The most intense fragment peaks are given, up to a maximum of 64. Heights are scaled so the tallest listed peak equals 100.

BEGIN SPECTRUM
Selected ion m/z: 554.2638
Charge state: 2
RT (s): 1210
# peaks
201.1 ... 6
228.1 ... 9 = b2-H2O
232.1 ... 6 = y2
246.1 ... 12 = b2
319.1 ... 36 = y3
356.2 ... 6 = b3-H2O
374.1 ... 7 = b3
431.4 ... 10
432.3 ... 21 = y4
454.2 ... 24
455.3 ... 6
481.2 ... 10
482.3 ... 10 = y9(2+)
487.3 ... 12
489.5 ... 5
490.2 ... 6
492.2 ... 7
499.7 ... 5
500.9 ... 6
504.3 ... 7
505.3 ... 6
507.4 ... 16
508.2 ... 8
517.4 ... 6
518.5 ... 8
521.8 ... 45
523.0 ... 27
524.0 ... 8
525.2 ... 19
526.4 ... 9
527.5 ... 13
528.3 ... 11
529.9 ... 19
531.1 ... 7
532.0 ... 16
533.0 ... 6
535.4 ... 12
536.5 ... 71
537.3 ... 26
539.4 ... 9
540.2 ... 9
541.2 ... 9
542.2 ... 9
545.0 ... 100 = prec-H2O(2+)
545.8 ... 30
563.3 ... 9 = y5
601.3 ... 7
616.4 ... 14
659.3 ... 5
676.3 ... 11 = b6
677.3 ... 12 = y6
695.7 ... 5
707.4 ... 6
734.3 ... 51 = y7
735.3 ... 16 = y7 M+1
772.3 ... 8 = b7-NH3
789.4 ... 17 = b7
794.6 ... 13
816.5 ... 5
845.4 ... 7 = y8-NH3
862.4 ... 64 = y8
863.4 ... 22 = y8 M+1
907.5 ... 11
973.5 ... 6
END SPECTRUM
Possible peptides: {"(cam)-STQGNMISGR": "highly likely, 85%"}
PTMs: carbamidomethylation on the N-terminus | Formula: C42H74N16O17S | Calculated monoisotopic mass: 1106.5139 Da | Mass error: -0.7 ppm | Matched intensity: 42% | Bonds covered: 8 of 9 | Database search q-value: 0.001 | Taxon: Mycobacterium tuberculosis

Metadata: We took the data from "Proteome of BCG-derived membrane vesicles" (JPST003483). The analysed material came from Mycobacterium tuberculosis variant bovis BCG. The proteomes of membrane vesicles (extracellular vesicles) from Mycobacterium bovis BCG were compared between two culture conditions: static culture in Sauton's medium, used for vaccine production, and planktonic culture in Mueller-Hinton II broth. Two samples came from each condition. Recorded for this sample: strain: BCG; material: membrane vesicles; extract: SDS-PAGE in-gel tryptic digest. Peptides were generated by digestion with trypsin. Note that the instrument was LTQ Orbitrap Velos Pro. Fragment m/z values are accurate only to about 0.5.